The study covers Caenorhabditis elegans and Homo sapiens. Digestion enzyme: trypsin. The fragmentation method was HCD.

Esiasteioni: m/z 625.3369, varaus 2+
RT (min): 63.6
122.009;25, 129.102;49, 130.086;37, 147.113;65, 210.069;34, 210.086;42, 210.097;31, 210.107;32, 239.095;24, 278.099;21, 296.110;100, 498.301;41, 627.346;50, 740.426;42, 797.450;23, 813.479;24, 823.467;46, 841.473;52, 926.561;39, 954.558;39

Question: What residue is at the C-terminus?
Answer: K, lysine.

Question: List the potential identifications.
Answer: RILDELTLC(mmts)K [very strong]

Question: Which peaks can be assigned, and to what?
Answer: 296.110 y(2), 147.113 y(1), 841.473 b(7), 627.346 b(5), 129.102 y(1)-H2O, 823.467 b(7)-H2O, 740.426 b(6), 498.301 b(4), 954.558 b(8), 926.561 a(8), 130.086 y(1)-NH3, 813.479 a(7), 278.099 y(2)-H2O